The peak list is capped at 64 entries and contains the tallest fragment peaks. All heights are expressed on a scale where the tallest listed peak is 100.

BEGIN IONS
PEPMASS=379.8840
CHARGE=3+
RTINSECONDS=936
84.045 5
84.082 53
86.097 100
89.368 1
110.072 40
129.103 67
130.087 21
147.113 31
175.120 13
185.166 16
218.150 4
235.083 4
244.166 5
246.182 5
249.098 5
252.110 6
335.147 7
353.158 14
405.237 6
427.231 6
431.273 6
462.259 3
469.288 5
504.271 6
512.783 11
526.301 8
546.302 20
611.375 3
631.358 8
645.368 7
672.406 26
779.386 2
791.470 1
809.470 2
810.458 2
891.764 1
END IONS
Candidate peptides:
  ITNHPSNKVK - 99%
Mods: none
Molecular formula: C49H84N16O15
Theoretical neutral mass: 1136.6302 Da
Explained intensity: 79%
Cleavages seen: 6 of 9
Order taken from the database: P5-K8
Peak assignments: 84.082 (Imm-K-NH3), 86.097 (Imm-L/I), 110.072 (Imm-H), 129.103 (y1-H2O), 130.087 (y1-NH3), 147.113 (y1), 246.182 (y2), 252.110 (NH internal), 335.147 (TNH-H2O internal), 353.158 (TNH internal), 405.237 (y7^2), 427.231 (PSNK internal), 462.259 (y8^2), 504.271 (y9-NH3^2), 512.783 (y9^2), 526.301 (PSNKV internal), 672.406 (y6), 809.470 (y7)

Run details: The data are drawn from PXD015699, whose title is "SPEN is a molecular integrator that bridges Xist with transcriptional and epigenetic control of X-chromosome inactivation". Source organism: Mus musculus. The sample: material: nuclear extract; extract: GFP-trap immunoprecipitate. Digest: trypsin. Instrument: Q Exactive HF-X (fragmentation by HCD).